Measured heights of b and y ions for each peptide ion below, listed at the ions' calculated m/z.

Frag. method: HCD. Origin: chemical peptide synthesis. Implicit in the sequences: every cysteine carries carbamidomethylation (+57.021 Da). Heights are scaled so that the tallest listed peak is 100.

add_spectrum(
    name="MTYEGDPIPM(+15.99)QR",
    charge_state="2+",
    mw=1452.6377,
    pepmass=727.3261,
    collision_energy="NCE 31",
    masses=[175.119, 233.095, 303.178, 379.205, 396.159, 450.213, 525.201, 547.266, 582.223, 660.350, 697.250, 757.403, 794.303, 872.429, 907.387, 929.451, 1058.494, 1221.557, 1279.533, 1322.604],
    heights=[27, 30, 18, 10, 6, 6, 3, 85, 1, 6, 11, 100, 2, 5, 3, 30, 13, 9, 1, 1],
    ann=["y1", "b2", "y2", "y6^2", "b3", "y3", "b4", "y4", "b5", "y5", "b6", "y6", "b7", "y7", "b8", "y8", "y9", "y10", "b11", "y11"]
)

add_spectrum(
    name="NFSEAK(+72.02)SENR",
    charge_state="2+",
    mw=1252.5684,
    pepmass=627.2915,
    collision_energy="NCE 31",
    masses=[175.119, 262.119, 289.162, 349.151, 353.180, 388.698, 418.204, 418.693, 478.193, 505.237, 540.236, 549.230, 705.353, 749.346, 776.390, 905.432, 992.464, 1139.533],
    heights=[80, 80, 14, 9, 10, 7, 13, 3, 7, 39, 5, 4, 39, 1, 52, 40, 100, 1],
    ann=["y1", "b2", "y2", "b3", "y5^2", "y6^2", "y3", "b7^2", "b4", "y4", "b9^2", "b5", "y5", "b6", "y6", "y7", "y8", "y9"]
)

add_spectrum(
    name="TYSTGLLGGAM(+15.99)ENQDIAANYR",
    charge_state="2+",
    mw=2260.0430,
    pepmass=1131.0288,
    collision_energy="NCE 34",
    masses=[175.119, 523.262, 594.299, 707.383, 822.410, 1525.670, 1638.754],
    heights=[89, 74, 100, 75, 30, 73, 38],
    ann=["y1", "y4", "y5", "y6", "y7", "y14", "y15"]
)

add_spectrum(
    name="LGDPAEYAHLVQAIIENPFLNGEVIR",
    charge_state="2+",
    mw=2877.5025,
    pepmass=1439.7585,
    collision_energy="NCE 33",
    masses=[171.113, 175.119, 286.140, 387.271, 454.230, 573.336, 583.272, 683.344, 817.373, 954.432, 1044.584, 1067.516, 1096.573, 1158.627, 1166.584, 1246.626, 1287.669, 1294.643, 1297.192, 1365.680, 1400.753, 1478.764, 1513.837, 1584.874, 1712.933, 1812.001, 1925.085],
    heights=[96, 28, 41, 14, 12, 17, 83, 28, 46, 74, 61, 100, 12, 42, 34, 12, 41, 24, 17, 13, 43, 11, 24, 38, 43, 42, 21],
    ann=["b2", "y1", "b3", "y3", "b5", "y5", "b6", "b13^2", "b8", "b9", "y9", "b10", "b20^2", "y10", "b11", "b23^2", "y11", "b12", "y23^2", "b13", "y12", "b14", "y13", "y14", "y15", "y16", "y17"]
)

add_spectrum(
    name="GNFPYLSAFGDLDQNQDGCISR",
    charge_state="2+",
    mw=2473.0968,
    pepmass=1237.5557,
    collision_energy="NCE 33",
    masses=[172.072, 175.119, 262.151, 319.140, 375.235, 416.193, 592.287, 692.340, 707.314, 779.372, 835.373, 850.409, 949.416, 1077.474, 1078.489, 1192.501, 1305.585, 1420.612, 1477.634, 1624.702, 1695.739, 1782.771, 1895.855],
    heights=[19, 54, 25, 15, 10, 7, 100, 10, 15, 8, 15, 7, 28, 47, 18, 19, 41, 14, 53, 45, 19, 50, 8],
    ann=["b2", "y1", "y2", "b3", "y3", "b4", "y5", "b6", "y6", "b7", "y7", "b8", "y8", "y9", "y19^2", "y10", "y11", "y12", "y13", "y14", "y15", "y16", "y17"]
)

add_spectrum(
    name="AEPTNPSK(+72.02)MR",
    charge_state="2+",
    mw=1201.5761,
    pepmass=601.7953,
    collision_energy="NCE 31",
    masses=[175.119, 201.087, 298.140, 306.159, 345.684, 399.187, 402.705, 449.219, 453.229, 501.755, 506.276, 513.230, 593.308, 690.360, 697.315, 804.403, 905.451, 1002.504],
    heights=[15, 29, 3, 6, 5, 1, 3, 1, 1, 98, 3, 2, 11, 100, 1, 50, 30, 59],
    ann=["y1", "b2", "b3", "y2", "y5^2", "b4", "y6^2", "b8^2", "y7^2", "y8^2", "y3", "b5", "y4", "y5", "b7", "y6", "y7", "y8"]
)

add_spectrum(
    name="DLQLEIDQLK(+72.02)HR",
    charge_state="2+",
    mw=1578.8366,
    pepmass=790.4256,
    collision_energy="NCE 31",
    masses=[175.119, 229.118, 312.178, 357.177, 434.735, 470.261, 491.277, 512.294, 555.799, 599.304, 612.341, 625.378, 676.370, 712.388, 732.912, 753.437, 868.464, 955.473, 981.548, 1110.590, 1223.674, 1268.673, 1351.733],
    heights=[94, 90, 56, 100, 3, 45, 13, 43, 2, 39, 31, 25, 10, 8, 4, 34, 66, 3, 48, 62, 43, 1, 1],
    ann=["y1", "b2", "y2", "b3", "y6^2", "b4", "y7^2", "y3", "y8^2", "b5", "y9^2", "y4", "y10^2", "b6", "y11^2", "y5", "y6", "b8", "y7", "y8", "y9", "b10", "y10"]
)

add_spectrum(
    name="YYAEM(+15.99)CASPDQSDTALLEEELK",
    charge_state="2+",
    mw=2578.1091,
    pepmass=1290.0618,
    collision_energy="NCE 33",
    masses=[147.113, 260.197, 327.134, 398.171, 518.282, 527.214, 647.325, 760.409, 873.493, 944.530, 1045.578, 1247.637, 1587.775, 1674.807, 1745.844],
    heights=[11, 18, 24, 18, 18, 19, 38, 43, 24, 16, 19, 21, 100, 28, 19],
    ann=["y1", "y2", "b2", "b3", "y4", "b4", "y5", "y6", "y7", "y8", "y9", "y11", "y14", "y15", "y16"]
)

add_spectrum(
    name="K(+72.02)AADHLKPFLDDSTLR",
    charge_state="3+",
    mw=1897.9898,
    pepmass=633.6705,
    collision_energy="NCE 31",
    masses=[175.119, 272.160, 288.203, 296.158, 298.145, 343.198, 389.251, 410.214, 418.735, 458.225, 467.261, 476.283, 532.275, 540.795, 591.310, 595.283, 597.338, 652.864, 654.851, 706.337, 708.367, 721.394, 755.880, 778.907, 814.426, 819.421, 836.462, 849.944, 933.515, 966.489, 1063.542, 1080.584, 1191.637],
    heights=[100, 25, 9, 4, 23, 12, 2, 2, 3, 21, 9, 44, 35, 6, 25, 37, 22, 4, 8, 53, 37, 14, 3, 5, 28, 38, 35, 18, 2, 22, 72, 33, 12],
    ann=["y1", "b2", "y2", "y5^2", "b5^2", "b3", "y3", "y7^2", "b7^2", "b4", "b8^2", "y4", "y9^2", "b9^2", "y5", "b5", "b10^2", "y11^2", "b11^2", "y6", "b6", "y12^2", "b13^2", "y13^2", "y14^2", "y7", "b7", "y15^2", "b8", "y8", "y9", "b9", "y10"]
)

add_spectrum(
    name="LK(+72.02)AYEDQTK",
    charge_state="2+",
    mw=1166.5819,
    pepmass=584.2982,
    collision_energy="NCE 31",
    masses=[147.113, 248.160, 310.648, 314.207, 339.179, 376.219, 385.245, 396.692, 460.722, 491.246, 511.245, 527.756, 620.289, 677.350, 783.352, 792.377, 854.389, 920.436, 1021.484, 1054.505],
    heights=[33, 10, 1, 48, 7, 17, 19, 1, 1, 19, 4, 16, 8, 2, 34, 1, 100, 1, 1, 16],
    ann=["y1", "y2", "y5^2", "b2", "b5^2", "y3", "b3", "b6^2", "b7^2", "y4", "b8^2", "y8^2", "y5", "b5", "y6", "b6", "y7", "b7", "b8", "y8"]
)

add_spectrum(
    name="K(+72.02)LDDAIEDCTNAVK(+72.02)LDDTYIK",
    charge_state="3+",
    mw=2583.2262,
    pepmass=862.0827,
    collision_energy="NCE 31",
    masses=[147.113, 260.197, 314.207, 423.260, 429.234, 486.730, 524.308, 534.285, 544.261, 566.745, 583.819, 615.298, 639.335, 709.809, 728.383, 754.362, 857.425, 867.446, 972.452, 1030.970, 1067.562, 1078.507, 1166.630, 1237.667, 1347.573, 1351.710],
    heights=[82, 22, 71, 11, 100, 15, 33, 18, 61, 7, 7, 69, 31, 11, 61, 71, 17, 70, 22, 5, 79, 9, 35, 24, 1, 2],
    ann=["y1", "y2", "b2", "y3", "b3", "b8^2", "y4", "y8^2", "b4", "b9^2", "y9^2", "b5", "y5", "b12^2", "b6", "y6", "b7", "y7", "b8", "b17^2", "y8", "y18^2", "y9", "y10", "b11", "y11"]
)

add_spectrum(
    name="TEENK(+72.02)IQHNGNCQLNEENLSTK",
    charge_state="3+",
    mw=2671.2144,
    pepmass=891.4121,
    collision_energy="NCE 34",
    masses=[147.113, 231.098, 248.160, 335.193, 360.140, 448.277, 474.183, 562.320, 674.299, 691.362, 820.405, 934.448, 1047.532, 1337.608],
    heights=[52, 100, 26, 69, 22, 23, 21, 48, 32, 32, 38, 96, 47, 13],
    ann=["y1", "b2", "y2", "y3", "b3", "y4", "b4", "y5", "b5", "y6", "y7", "y8", "y9", "b11"]
)